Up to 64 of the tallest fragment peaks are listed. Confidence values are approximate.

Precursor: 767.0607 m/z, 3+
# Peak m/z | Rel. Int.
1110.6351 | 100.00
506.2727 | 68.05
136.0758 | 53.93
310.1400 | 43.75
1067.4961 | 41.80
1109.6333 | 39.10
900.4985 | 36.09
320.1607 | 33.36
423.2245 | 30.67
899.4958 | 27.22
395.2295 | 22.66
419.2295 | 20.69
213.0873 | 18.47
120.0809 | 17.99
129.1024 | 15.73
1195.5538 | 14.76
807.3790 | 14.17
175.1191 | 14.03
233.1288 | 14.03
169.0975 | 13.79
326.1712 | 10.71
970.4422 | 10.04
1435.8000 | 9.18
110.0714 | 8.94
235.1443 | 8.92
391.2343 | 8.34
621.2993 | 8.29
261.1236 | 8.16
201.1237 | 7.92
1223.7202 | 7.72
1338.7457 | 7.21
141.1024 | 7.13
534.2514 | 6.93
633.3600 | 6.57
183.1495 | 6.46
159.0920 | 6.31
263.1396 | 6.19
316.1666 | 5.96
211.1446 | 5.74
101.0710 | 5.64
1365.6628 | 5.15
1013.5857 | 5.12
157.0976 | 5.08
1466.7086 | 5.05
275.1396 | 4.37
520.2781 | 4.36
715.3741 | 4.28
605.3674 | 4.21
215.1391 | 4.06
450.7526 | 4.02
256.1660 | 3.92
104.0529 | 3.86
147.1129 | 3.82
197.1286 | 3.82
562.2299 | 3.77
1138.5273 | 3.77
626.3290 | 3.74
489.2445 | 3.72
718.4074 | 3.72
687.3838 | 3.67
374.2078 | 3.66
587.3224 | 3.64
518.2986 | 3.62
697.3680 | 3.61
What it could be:
#1 GVYVVPAFTGLGAPYWDPYAR | 0.99
Calculated monoisotopic mass: 2298.1473 Da; Mass error: +5.6 ppm; Matched intensity: 42%; Backbone bonds with an ion: 14 of 20; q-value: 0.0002; Observed mass: 2298.160 Da; Specificity: one end was not made by the enzyme; Order taken from the database: G1-V2, P6-F8, G10-L11, P18-A20
Explained peaks: 120.0809 [imm. F] | 129.1024 [a2] | 136.0758 [imm. Y] | 157.0976 [b2] | 159.0920 [imm. W] | 175.1191 [y1] | 316.1666 [PAF internal] | 320.1607 [b3] | 391.2343 [a4] | 419.2295 [b4] | 489.2445 [y4-NH3] | 506.2727 [y4] | 518.2986 [b5] | 534.2514 [y8++] | 562.2299 [PYWD internal] | 587.3224 [PAFTGL internal] | 621.2993 [y5] | 807.3790 [y6] | 970.4422 [y7] | 1067.4961 [y8] | 1138.5273 [y9] | 1195.5538 [y10] | 1365.6628 [y12] | 1466.7086 [y13]

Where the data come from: Proteins were proteolysed with trypsin. Fragmentation = HCD.